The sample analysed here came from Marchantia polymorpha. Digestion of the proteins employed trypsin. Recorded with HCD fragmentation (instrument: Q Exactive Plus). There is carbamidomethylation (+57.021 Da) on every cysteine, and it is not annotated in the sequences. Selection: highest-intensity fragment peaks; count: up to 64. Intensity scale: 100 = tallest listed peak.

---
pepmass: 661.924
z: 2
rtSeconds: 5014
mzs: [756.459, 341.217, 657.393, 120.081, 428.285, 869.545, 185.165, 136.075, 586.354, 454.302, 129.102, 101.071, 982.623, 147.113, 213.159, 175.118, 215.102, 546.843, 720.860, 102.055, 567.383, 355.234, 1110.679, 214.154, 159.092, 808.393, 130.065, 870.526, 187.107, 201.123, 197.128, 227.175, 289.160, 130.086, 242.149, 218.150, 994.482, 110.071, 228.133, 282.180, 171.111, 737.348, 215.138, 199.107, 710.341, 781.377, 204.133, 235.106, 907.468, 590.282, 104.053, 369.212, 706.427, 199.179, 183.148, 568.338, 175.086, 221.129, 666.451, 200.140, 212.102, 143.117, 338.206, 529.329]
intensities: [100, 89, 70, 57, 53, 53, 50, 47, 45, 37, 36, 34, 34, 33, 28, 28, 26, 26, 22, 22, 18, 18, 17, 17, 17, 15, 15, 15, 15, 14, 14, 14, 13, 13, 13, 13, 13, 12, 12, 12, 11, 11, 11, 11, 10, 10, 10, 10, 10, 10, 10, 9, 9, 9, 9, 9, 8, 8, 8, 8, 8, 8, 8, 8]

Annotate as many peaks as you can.
147.11: y1, 218.15: y2, 428.29: y4, 529.33: y5, 586.35: y6, 657.39: y7, 756.46: y8, 869.55: y9, 982.62: y10, 1110.68: y11, 213.16: b2, 341.22: b3, 454.30: b4, 567.38: b5, 666.45: b6, 129.10: y1-H2O, 130.09: y1-NH3, 200.14: y2-H2O, 201.12: y2-NH3, 568.34: y6-H2O, 546.84: y11-H2O++, 185.17: a2, 143.12: VA-CO internal, 171.11: VA internal, 199.11: TP internal, 199.18: LL-CO internal, 214.15: QL-CO internal, 227.18: LL internal, 228.13: VQ internal, 242.15: QL internal, 282.18: PLA internal, 355.23: QLL internal, 369.21: GTPL internal, 101.07: imm Q

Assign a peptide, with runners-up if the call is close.
LVQLLVAGTPLAK - very strong, 99%

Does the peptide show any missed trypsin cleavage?
Count: 0.

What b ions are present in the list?
b2, b3, b4, b5 and b6.

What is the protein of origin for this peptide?
RING-type E3 ubiquitin transferase (AXG93_2318s1000, A0A176VN66), residues 821 to 833.

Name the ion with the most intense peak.
The identity of the m/z 756.459 peak is y8: the last 8 residues (VAGTPLAK), charge 1+.